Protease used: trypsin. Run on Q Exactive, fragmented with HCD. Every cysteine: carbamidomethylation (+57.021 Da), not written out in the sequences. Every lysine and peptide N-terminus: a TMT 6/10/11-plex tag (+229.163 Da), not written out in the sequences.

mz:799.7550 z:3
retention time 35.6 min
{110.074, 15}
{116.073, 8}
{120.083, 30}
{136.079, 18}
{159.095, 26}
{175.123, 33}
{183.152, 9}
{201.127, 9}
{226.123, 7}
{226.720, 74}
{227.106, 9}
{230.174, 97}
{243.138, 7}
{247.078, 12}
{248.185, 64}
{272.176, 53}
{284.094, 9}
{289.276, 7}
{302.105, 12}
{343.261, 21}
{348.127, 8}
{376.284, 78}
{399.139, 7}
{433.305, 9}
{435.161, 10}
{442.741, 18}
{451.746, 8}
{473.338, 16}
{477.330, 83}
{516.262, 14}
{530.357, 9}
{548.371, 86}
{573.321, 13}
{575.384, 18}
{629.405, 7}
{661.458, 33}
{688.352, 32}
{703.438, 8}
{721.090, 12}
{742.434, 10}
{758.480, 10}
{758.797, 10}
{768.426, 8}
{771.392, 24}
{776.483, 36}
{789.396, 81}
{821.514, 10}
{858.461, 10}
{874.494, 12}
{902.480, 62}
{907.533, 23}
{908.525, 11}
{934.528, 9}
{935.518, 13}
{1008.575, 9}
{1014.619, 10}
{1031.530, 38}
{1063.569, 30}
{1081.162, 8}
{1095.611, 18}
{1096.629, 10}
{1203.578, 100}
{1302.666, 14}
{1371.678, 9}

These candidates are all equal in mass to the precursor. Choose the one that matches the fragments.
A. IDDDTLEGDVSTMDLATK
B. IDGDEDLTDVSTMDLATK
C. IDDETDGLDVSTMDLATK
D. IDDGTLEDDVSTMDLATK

A, peptide IDDDTLEGDVSTMDLATK. The b and y ions that match come to 16 for A, 11 for B, 12 for C and 12 for D.

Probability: 0.99
Identified fragments: 230.17 cleaved tag, 243.14 internal LE, 247.08 internal MD, 284.09 internal EGD-H2O, 302.11 internal EGD, 343.26 b1, 348.13 internal TMD, 376.28 y1, 435.16 internal STMD, 477.33 y2, 530.36 y3-H2O, 548.37 y3, 573.32 b3, 661.46 y4, 688.35 b4, 758.48 y5-H2O, 771.39 b5-H2O, 776.48 y5, 789.40 b5, 874.49 a6, 902.48 b6, 907.53 y6, 908.53 y6 13C, 1008.58 y7, 1031.53 b7, 1095.61 y8, 1096.63 y8 13C, 1203.58 b9, 1302.67 b10, 1371.68 b11-H2O